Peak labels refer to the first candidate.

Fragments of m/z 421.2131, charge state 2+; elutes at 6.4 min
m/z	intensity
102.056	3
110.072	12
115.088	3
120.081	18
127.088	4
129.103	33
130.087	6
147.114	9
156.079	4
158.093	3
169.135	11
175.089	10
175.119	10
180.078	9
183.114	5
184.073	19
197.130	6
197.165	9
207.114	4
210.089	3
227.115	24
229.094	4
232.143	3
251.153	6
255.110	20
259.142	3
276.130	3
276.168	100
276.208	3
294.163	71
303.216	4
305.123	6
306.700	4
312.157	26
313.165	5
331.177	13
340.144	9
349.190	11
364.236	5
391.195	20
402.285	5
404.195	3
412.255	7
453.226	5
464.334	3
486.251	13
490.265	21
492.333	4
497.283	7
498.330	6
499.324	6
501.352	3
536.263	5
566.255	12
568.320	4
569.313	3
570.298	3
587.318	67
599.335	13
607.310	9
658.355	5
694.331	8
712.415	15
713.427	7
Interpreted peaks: 156.08 (a3), 158.09 (y1-NH3), 169.14 (internal PV-CO), 175.12 (y1), 184.07 (b3), 197.13 (internal PV), 227.12 (a4), 255.11 (b4), 259.14 (y2-NH3), 276.17 (y2), 294.16 (y5^2), 312.16 (internal PVD), 349.19 (y7-H2O^2), 391.20 (y3), 490.27 (y4), 566.26 (b7), 569.31 (y5-H2O), 587.32 (y5), 658.36 (y6)
Interpretation: GS[-18.0106]GAPVDTR, probability 0.85; another sequence or form, probability 0.15
Intensity explained: 58%; Measured neutral mass: 840.412 Da

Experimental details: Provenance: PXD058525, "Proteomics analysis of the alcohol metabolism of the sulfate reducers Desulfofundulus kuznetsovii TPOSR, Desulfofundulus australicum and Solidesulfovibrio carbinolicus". Recorded for this sample: material: cells; genotype: wild type; treatment: electron donor: ethanol; dose: 20 mM; medium: sulfate basal medium with cobalt and vitamin B12; time: mid-exponential phase. Proteolysis: trypsin. Instrument: Orbitrap Exploris 480; fragmentation: HCD.